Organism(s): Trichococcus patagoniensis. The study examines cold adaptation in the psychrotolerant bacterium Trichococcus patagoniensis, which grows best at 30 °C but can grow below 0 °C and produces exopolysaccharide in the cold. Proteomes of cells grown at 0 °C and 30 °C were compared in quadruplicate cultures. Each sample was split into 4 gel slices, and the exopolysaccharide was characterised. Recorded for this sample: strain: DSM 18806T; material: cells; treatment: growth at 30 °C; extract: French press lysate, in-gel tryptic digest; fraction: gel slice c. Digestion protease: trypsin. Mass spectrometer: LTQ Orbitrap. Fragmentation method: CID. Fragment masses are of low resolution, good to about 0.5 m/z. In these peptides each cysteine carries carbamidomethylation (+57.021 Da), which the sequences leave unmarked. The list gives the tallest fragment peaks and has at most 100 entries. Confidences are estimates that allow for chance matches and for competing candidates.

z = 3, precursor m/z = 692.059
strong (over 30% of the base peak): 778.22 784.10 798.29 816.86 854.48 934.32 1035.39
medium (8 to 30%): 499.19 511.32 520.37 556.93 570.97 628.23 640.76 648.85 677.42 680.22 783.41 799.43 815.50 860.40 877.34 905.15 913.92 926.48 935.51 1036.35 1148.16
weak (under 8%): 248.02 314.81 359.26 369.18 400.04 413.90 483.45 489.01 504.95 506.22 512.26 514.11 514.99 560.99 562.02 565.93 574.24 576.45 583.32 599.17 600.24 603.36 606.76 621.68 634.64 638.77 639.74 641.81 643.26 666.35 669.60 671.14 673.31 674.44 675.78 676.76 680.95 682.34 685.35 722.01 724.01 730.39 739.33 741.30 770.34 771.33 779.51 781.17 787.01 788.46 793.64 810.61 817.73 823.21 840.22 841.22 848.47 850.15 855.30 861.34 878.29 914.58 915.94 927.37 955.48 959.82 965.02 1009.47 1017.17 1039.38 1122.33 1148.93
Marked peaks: 248.02 [y2] | 499.19 [b4] | 511.32 [b9-H2O^2+] | 520.37 [b9^2+] | 570.97 [b10^2+] | 628.23 [b5] | 648.85 [b12^2+] | 677.42 [y6] | 778.22 [y7] | 798.29 [b7] | 799.43 [b7 M+1] | 860.40 [y8-NH3] | 861.34 [y8-NH3 M+1] | 877.34 [y8] | 878.29 [y8 M+1] | 905.15 [b17-H2O^2+] | 913.92 [b17^2+] | 926.48 [b8] | 927.37 [b8 M+1] | 934.32 [y9] | 935.51 [y9 M+1] | 1035.39 [y10] | 1036.35 [y10 M+1] | 1039.38 [b9]
Best candidate: RVNEEGLKITGVTTSIQTK [0.99]
Chemical formula: C88H156N26O31
Calculated mass: 2073.1430 Da
Matched intensity: 45%
Bonds covered: 10 of 18
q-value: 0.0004
Protein: Ribose-5-phosphate isomerase A (rpiA, A0A2T5IMT2)
Position in protein: 39-57
Stretches of unproven order: R1-E4, G6-L7, T14-Q17, T18-K19